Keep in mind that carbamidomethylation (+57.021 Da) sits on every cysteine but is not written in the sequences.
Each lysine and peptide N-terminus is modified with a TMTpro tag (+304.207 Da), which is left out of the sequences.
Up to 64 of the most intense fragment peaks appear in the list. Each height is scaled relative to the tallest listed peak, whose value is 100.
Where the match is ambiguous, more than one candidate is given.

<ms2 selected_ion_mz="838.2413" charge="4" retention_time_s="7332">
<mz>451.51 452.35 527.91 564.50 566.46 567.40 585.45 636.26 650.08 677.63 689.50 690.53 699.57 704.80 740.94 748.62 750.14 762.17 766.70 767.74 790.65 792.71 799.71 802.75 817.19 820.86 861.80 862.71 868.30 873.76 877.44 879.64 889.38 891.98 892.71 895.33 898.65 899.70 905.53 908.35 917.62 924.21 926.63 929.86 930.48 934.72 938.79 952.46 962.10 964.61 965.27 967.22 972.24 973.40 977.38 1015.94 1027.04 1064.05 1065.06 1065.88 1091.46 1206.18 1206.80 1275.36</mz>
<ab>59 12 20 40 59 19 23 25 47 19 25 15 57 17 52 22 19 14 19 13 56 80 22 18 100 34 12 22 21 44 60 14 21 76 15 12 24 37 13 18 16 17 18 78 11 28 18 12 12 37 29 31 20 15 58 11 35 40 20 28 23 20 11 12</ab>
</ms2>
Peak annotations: 451.51 -> y1 +K, 564.50 -> y2 +I, 677.63 -> y3 +L, 748.62 -> y4 +A, 862.71 -> y5 +N, 704.80 -> y7++ +KI, 762.17 -> y8++ +D, 926.63 -> y11++ +VTE, 977.38 -> y12++ +T, 1027.04 -> y13++ +V, 1091.46 -> y14++ +E, 1206.18 -> y16++ +DD, 689.50 -> b4, 802.75 -> b5 +L, 527.91 -> b7++ +HD, 585.45 -> b8++ +D, 650.08 -> b9++ +E, 699.57 -> b10++ +V, 750.14 -> b11++ +T, 799.71 -> b12++ +V, 972.24 -> b15++ +TED, 792.71 -> b16+++ +K, 891.98 -> b19+++ +INA, 929.86 -> b20+++ +L, 790.65 -> b12-H2O++, 452.35 -> y1 13C, 690.53 -> b4 13C
Peptide call: SALILHDDEVTVTEDKINALIK
Match confidence: secure, 99%
Runners-up: n/a
Theoretical neutral mass: 3348.9326 Da | Mass error: +1.0 ppm | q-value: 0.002 | Source protein: Large ribosomal subunit protein P1 (RPLP1, P05386) | Stretches of unproven order: S1-I4, T13-E14

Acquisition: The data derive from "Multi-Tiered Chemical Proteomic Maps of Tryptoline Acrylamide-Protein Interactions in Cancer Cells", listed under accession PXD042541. The sample originates from Homo sapiens. Human cancer cells treated with alkynylated stereoprobes; labelled proteins enriched and analysed by multiplexed chemoproteomic LC-MS/MS on Orbitrap Fusion/Eclipse. The sample: strain: Ramos; material: cells. Proteins were proteolysed with trypsin. How were the ions fragmented? By CID. The fragment scans are low resolution (about ±0.5 m/z).